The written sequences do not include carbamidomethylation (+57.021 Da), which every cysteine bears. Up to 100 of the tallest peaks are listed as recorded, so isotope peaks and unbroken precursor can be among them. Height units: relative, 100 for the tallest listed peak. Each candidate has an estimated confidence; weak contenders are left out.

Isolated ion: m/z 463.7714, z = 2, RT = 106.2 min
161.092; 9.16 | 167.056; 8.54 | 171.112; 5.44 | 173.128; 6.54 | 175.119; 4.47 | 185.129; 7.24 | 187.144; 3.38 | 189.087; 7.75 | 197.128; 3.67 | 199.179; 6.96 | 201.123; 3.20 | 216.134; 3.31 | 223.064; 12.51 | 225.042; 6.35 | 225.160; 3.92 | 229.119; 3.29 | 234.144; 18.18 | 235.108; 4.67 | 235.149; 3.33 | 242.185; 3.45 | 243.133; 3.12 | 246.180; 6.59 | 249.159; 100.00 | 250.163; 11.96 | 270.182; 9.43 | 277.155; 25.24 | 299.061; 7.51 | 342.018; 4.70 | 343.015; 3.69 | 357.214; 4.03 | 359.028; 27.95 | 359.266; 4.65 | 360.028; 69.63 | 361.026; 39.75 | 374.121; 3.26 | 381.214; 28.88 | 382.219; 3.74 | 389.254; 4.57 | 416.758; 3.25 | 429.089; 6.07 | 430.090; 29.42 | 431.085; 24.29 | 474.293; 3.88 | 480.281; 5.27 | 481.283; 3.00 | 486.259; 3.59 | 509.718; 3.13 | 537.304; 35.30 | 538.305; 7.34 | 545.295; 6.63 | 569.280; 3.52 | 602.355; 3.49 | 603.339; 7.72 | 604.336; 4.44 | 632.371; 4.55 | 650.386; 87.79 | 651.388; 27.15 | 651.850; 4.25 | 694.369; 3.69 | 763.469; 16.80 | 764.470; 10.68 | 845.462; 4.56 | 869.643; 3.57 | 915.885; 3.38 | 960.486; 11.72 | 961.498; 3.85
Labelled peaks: {"234.144": "y2", "381.214": "y3", "480.281": "y4", "537.304": "y5", "650.386": "y6", "763.469": "y7", "277.155": "b2", "216.134": "y2-H2O", "632.371": "y6-H2O", "249.159": "a2", "171.112": "int. LG", "235.108": "int. FS", "270.182": "int. LGV", "235.149": "y2 M+1", "250.163": "a2 M+1", "382.219": "y3 M+1", "481.283": "y4 M+1", "538.305": "y5 M+1", "651.388": "y6 M+1", "764.470": "y7 M+1"}
Putative peptide: YLLGVFSK
P(correct): 0.99
Next best: nothing close
Modifications: none; Chemical formula: C46H71N9O11; Monoisotopic mass: 925.5273 Da; Precursor error: +1.0 ppm; Share of listed intensity explained: 50%; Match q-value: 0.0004; Species: Aquifex aeolicus; Measured neutral mass: 925.528 Da

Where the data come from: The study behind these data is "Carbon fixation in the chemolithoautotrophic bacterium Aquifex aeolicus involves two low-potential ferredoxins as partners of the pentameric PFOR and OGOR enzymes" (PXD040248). The sample analysed here came from Aquifex aeolicus. Experimental condition: strain: VF5; material: cells; medium: SME mineral medium with H2/CO2 and thiosulfate; time: late exponential phase; extract: soluble fraction. The digest was prepared with trypsin. Instrument: Q Exactive, HCD.